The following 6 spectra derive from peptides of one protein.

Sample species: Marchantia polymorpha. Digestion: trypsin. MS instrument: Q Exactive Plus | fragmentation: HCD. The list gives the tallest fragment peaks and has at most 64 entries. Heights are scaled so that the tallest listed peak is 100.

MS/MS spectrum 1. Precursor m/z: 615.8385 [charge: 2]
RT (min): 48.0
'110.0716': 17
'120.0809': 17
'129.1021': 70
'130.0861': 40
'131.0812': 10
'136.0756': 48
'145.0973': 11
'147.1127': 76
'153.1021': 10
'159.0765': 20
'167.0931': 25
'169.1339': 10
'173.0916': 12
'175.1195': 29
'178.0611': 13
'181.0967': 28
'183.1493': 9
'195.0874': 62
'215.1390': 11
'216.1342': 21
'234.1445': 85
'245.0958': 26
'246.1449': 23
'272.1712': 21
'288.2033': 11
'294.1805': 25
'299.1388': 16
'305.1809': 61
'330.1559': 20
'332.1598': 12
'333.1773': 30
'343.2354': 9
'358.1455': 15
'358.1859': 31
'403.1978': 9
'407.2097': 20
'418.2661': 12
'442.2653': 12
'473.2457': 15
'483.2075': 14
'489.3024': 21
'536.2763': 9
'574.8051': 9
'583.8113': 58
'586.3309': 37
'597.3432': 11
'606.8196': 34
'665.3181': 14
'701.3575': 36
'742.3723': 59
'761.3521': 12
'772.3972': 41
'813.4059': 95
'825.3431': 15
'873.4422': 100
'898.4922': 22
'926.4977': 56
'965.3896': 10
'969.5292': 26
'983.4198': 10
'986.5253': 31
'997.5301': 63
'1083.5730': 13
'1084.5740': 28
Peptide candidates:
1) IRDELDAIASK	very high, 99%
Matched peaks: 813.4059 -> b7, 234.1445 -> y2, 147.1127 -> y1, 129.1021 -> y1-18, 997.5301 -> b9, 305.1809 -> y3, 742.3723 -> b6, 926.4977 -> b8, 130.0861 -> y1-17, 969.5292 -> a9, 898.4922 -> a8, 489.3024 -> y5, 216.1342 -> y2-18, 407.2097 -> b7(2+), 418.2661 -> y4
Another precursor seems to contribute: M(+15.99)PITADLSNPR, 2+, precursor 615.81. Ions: 175.1195 -> y1, 245.0958 -> b2, 272.1712 -> y2, 473.2457 -> y4, 586.3309 -> y5, 701.3575 -> y6, 772.3972 -> y7, 873.4422 -> y8, 986.5253 -> y9, 1083.5730 -> y10

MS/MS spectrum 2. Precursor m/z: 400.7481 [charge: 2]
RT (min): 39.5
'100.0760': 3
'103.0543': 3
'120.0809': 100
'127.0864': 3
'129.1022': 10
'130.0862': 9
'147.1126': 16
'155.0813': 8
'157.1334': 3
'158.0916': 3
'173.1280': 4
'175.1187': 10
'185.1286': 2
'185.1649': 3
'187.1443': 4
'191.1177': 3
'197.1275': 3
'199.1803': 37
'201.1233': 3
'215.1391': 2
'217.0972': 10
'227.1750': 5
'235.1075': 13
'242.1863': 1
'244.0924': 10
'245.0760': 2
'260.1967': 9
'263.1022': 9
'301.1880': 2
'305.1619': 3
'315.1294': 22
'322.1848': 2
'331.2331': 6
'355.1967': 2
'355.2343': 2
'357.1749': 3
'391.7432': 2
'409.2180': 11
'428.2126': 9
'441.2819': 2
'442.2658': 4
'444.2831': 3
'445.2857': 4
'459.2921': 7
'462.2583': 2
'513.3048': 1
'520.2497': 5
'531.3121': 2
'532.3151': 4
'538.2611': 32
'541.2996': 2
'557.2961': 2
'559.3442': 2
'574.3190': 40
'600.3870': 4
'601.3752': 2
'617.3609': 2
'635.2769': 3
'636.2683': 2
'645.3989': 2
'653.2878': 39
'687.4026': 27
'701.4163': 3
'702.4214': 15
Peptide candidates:
1) LLDQAIK	very high, 99%
Matched peaks: 574.3190 -> y5, 199.1803 -> a2, 687.4026 -> y6, 315.1294 -> internal DQA, 147.1126 -> y1, 129.1022 -> y1-18, 428.2126 -> internal LDQA, 260.1967 -> y2, 130.0862 -> y1-17, 459.2921 -> y4, 331.2331 -> y3, 227.1750 -> b2, 442.2658 -> y4-17, 357.1749 -> internal LDQ, 391.7432 -> precursor-18(2+), 541.2996 -> b5, 441.2819 -> y4-18, 557.2961 -> y5-17, 513.3048 -> a5, 242.1863 -> y2-18

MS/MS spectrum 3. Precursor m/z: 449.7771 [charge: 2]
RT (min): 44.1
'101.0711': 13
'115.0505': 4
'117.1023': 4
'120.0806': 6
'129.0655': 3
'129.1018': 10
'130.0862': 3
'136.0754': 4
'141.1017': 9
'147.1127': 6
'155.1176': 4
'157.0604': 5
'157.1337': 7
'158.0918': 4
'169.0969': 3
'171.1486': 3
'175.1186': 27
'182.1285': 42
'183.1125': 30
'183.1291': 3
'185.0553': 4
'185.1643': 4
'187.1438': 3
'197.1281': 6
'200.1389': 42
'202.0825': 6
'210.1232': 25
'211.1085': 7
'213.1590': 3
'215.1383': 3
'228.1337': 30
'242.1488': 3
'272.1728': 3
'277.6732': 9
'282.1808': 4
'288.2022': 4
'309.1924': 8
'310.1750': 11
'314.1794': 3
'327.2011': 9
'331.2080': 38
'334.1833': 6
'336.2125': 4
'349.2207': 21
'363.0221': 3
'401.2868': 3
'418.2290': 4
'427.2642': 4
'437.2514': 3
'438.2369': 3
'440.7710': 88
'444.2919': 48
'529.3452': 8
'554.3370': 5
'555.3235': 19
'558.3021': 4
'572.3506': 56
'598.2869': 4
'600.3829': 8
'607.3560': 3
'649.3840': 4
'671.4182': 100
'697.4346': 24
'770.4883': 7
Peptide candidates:
1) QVVQLGVR	very high, 99%
Matched peaks: 671.4182 -> y6, 440.7710 -> precursor-18(2+), 572.3506 -> y5, 444.2919 -> y4, 200.1389 -> a2, 331.2080 -> y3, 228.1337 -> b2, 175.1186 -> y1, 210.1232 -> b2-18, 555.3235 -> y5-17, 101.0711 -> a1, 310.1750 -> b3-17, 327.2011 -> b3, 309.1924 -> b3-18, 770.4883 -> y7, 211.1085 -> b2-17, 336.2125 -> y6(2+), 427.2642 -> y4-17, 158.0918 -> y1-17, 607.3560 -> b6-18, 437.2514 -> b4-18, 242.1488 -> internal QL, 438.2369 -> b4-17, 314.1794 -> y3-17

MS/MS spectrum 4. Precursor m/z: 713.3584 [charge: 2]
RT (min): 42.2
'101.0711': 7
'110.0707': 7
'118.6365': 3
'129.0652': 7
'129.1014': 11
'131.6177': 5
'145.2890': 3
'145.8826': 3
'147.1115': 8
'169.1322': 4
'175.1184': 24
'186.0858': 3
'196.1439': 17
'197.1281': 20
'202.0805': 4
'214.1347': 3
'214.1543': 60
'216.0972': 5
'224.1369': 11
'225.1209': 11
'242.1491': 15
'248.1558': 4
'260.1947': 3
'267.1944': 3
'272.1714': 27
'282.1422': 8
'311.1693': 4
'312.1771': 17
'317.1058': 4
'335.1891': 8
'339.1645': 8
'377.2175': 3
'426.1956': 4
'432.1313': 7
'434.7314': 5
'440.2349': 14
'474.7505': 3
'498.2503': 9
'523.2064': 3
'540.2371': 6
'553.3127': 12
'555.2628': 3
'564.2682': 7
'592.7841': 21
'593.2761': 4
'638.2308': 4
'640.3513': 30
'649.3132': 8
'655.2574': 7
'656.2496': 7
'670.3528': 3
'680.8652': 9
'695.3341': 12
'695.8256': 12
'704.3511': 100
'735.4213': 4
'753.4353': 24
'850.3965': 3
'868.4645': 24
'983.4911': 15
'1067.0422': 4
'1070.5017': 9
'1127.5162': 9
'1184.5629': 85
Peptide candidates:
1) QIGGSDDLSLQHR	very high, 99%
Matched peaks: 704.3511 -> precursor-18(2+), 1184.5629 -> y11, 214.1543 -> a2, 640.3513 -> y5, 175.1184 -> y1, 753.4353 -> y6, 868.4645 -> y7, 592.7841 -> y11(2+), 312.1771 -> y2, 983.4911 -> y8, 242.1491 -> b2, 440.2349 -> y3, 553.3127 -> y4, 224.1369 -> b2-18, 225.1209 -> b2-17, 282.1422 -> b3-17, 339.1645 -> b4-17, 656.2496 -> b7-17, 110.0707 -> Imm-H, 101.0711 -> a1, 564.2682 -> y10(2+), 540.2371 -> b6-18, 434.7314 -> y7(2+), 426.1956 -> b5-17, 317.1058 -> internal GGSD, 202.0805 -> internal GGS, 735.4213 -> y6-18, 377.2175 -> y6(2+), 555.2628 -> y10-18(2+)

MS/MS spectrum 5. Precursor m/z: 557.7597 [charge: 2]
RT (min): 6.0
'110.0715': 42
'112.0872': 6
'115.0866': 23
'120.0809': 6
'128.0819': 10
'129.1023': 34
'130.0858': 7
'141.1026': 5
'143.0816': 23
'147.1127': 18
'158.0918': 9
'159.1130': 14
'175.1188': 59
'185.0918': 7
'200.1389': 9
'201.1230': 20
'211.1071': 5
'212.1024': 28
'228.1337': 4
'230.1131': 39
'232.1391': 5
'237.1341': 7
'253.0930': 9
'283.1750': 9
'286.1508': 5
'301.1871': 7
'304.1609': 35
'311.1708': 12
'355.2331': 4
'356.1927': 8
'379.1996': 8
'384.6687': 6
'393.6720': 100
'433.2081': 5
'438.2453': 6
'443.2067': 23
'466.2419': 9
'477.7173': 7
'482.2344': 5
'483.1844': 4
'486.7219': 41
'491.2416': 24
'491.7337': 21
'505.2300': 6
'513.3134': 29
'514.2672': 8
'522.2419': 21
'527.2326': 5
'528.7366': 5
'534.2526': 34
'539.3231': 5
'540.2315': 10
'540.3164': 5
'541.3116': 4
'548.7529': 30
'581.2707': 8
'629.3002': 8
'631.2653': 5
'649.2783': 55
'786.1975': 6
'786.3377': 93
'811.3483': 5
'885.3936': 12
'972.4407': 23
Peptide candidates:
1) AASVHDTEER	very high, 99%
Matched peaks: 393.6720 -> y6(2+), 786.3377 -> y6, 175.1188 -> y1, 649.2783 -> y5, 110.0715 -> Imm-H, 486.7219 -> y8(2+), 230.1131 -> b3, 304.1609 -> y2, 534.2526 -> y4, 548.7529 -> precursor-18(2+), 212.1024 -> b3-18, 443.2067 -> y7(2+), 115.0866 -> a2, 143.0816 -> b2, 972.4407 -> y8, 522.2419 -> y9(2+), 311.1708 -> b4-18, 466.2419 -> b5, 158.0918 -> y1-17, 253.0930 -> internal HD, 581.2707 -> b6, 237.1341 -> internal VH, 477.7173 -> y8-18(2+), 384.6687 -> y6-18(2+), 112.0872 -> Imm-R-17, 438.2453 -> a5, 286.1508 -> y2-18, 631.2653 -> y5-18, 433.2081 -> y3, 483.1844 -> internal HDTE

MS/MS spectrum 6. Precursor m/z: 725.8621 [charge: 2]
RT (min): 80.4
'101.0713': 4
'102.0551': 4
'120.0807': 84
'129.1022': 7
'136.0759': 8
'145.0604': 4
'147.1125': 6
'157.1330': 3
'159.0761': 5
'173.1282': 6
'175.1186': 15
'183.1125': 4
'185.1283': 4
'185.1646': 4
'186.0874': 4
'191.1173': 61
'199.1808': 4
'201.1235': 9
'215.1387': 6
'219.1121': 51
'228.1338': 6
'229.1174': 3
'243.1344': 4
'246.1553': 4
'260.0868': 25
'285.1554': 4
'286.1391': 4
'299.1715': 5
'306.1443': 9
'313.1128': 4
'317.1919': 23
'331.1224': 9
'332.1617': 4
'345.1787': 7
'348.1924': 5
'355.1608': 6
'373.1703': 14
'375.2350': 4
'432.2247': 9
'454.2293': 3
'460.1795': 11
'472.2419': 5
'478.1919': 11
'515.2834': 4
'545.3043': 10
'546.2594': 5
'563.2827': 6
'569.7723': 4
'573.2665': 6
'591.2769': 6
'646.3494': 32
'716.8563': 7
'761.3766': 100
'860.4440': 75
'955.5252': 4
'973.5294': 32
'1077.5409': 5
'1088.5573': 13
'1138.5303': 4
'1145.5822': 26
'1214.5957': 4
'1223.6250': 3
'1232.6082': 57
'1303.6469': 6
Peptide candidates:
1) FASGDLVDTLDAAR	very high, 99%
Matched peaks: 761.3766 -> y7, 120.0807 -> Imm-F, 860.4440 -> y8, 191.1173 -> a2, 1232.6082 -> y12, 219.1121 -> b2, 646.3494 -> y6, 973.5294 -> y9, 1145.5822 -> y11, 260.0868 -> internal SGD, 317.1919 -> y3, 175.1186 -> y1, 373.1703 -> internal SGDL, 1088.5573 -> y10, 460.1795 -> b5-18, 478.1919 -> b5, 545.3043 -> y5, 331.1224 -> internal ASGD, 306.1443 -> b3, 201.1235 -> internal DL-28, 716.8563 -> precursor-18(2+), 1303.6469 -> y13, 563.2827 -> a6, 591.2769 -> b6, 215.1387 -> internal TL, 573.2665 -> b6-18, 159.0761 -> internal AS, 246.1553 -> y2, 145.0604 -> internal SG, 1214.5957 -> y12-18, 286.1391 -> internal GDL, 955.5252 -> y9-18, 229.1174 -> internal DL

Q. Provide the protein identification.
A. Nucleoporin Nup133/Nup155-like N-terminal domain-containing protein (AXG93_4031s1120, A0A176WFD6).